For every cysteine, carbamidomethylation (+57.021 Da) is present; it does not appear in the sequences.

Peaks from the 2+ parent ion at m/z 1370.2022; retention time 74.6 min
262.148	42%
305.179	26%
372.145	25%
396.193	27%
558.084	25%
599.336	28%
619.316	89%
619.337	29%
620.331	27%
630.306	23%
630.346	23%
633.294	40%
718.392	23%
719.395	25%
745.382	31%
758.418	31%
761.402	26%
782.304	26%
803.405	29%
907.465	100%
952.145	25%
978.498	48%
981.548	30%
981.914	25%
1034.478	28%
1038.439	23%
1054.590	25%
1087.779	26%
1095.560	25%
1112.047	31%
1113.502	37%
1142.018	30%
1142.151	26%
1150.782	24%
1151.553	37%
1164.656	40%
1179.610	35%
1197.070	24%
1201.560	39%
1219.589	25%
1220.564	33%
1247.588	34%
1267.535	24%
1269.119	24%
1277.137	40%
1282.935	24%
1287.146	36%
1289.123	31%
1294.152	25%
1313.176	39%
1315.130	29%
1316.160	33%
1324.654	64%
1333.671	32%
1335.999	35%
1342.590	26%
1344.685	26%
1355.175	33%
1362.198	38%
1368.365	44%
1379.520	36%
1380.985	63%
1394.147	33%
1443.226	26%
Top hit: YNQIQLFAPAEWVALNYVPFAER
Conf.: 60%
Could also be: none close
Neutral mass: 2738.390 Da
Matched peaks:
262.148	42% unknown
305.179	26% unknown
372.145	25% unknown
396.193	27% unknown
558.084	25% unknown
599.336	28% unknown
619.316	89% y5
619.337	29% unknown
620.331	27% unknown
630.306	23% unknown
630.346	23% unknown
633.294	40% unknown
718.392	23% y6
719.395	25% unknown
745.382	31% unknown
758.418	31% unknown
761.402	26% unknown
782.304	26% unknown
803.405	29% unknown
907.465	100% b7
952.145	25% unknown
978.498	48% b8
981.548	30% unknown
981.914	25% unknown
1034.478	28% unknown
1038.439	23% unknown
1054.590	25% unknown
1087.779	26% unknown
1095.560	25% unknown
1112.047	31% unknown
1113.502	37% unknown
1142.018	30% unknown
1142.151	26% unknown
1150.782	24% unknown
1151.553	37% unknown
1164.656	40% unknown
1179.610	35% y10
1197.070	24% unknown
1201.560	39% unknown
1219.589	25% unknown
1220.564	33% unknown
1247.588	34% unknown
1267.535	24% unknown
1269.119	24% unknown
1277.137	40% unknown
1282.935	24% unknown
1287.146	36% unknown
1289.123	31% unknown
1294.152	25% unknown
1313.176	39% unknown
1315.130	29% unknown
1316.160	33% unknown
1324.654	64% unknown
1333.671	32% unknown
1335.999	35% unknown
1342.590	26% unknown
1344.685	26% unknown
1355.175	33% unknown
1362.198	38% unknown
1368.365	44% unknown
1379.520	36% unknown
1380.985	63% unknown
1394.147	33% unknown
1443.226	26% unknown

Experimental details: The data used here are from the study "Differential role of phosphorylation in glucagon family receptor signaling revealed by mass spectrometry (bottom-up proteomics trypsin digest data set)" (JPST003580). This one is from Homo sapiens. Recorded for this sample: strain: FreeStyle 293-F; material: cells; treatment: glucagon (1-29); dose: 1 µM; time: 10 min. Cleaved with trypsin.